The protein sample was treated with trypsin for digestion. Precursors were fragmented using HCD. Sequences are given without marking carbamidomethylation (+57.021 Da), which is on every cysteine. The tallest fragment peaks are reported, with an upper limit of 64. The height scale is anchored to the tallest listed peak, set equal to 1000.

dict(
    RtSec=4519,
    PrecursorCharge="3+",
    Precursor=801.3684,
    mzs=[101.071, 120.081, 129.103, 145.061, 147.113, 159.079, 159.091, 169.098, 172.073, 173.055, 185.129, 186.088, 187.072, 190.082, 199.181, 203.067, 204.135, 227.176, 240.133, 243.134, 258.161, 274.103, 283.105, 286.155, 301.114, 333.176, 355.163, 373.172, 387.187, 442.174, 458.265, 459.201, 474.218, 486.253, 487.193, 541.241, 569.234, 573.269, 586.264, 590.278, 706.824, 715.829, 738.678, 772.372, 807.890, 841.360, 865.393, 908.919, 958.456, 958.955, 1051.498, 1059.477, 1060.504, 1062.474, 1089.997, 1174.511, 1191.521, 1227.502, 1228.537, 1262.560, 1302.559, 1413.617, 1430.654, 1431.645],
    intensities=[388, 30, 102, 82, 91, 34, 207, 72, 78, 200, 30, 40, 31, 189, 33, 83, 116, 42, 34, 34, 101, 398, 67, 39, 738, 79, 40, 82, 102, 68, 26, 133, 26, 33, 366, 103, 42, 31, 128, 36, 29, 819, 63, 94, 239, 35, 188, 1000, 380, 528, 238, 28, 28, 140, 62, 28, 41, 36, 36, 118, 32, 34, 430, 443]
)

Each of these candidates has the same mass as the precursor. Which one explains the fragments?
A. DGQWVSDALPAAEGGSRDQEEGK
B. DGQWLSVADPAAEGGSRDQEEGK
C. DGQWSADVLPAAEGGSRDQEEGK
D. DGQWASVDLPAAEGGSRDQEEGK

A: DGQWVSDALPAAEGGSRDQEEGK. The number of matched b and y ions is 19 for A, 14 for B, 15 for C and 15 for D.

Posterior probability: 99%
Peak labels: 147.113 -> y(1), 204.135 -> y(2), 333.176 -> y(3), 590.278 -> y(5), 1062.474 -> y(10), 1191.521 -> y(11), 1262.560 -> y(12), 1430.654 -> y(14), 715.829 -> y(14)++, 772.372 -> y(15)++, 807.890 -> y(16)++, 865.393 -> y(17)++, 908.919 -> y(18)++, 958.456 -> y(19)++, 1051.498 -> y(20)++, 173.055 -> b(2), 301.114 -> b(3), 487.193 -> b(4), 586.264 -> b(5), 129.103 -> y(1)-H2O, 1174.511 -> y(11)-NH3, 1413.617 -> y(14)-NH3, 706.824 -> y(14)-H2O++, 283.105 -> b(3)-H2O, 569.234 -> b(5)-NH3, 145.061 -> a(2), 459.201 -> a(4), 169.098 -> internal PA, 185.129 -> internal AL, 186.088 -> internal GQ, 187.072 -> internal DA, 203.067 -> internal SD, 240.133 -> internal PAA, 258.161 -> internal WV-CO, 274.103 -> internal SDA, 286.155 -> internal WV, 373.172 -> internal VSDA, 387.187 -> internal SDAL, 101.071 -> Q immonium, 159.091 -> W immonium, 958.955 -> y(19)++ M+1, 1431.645 -> y(14) M+1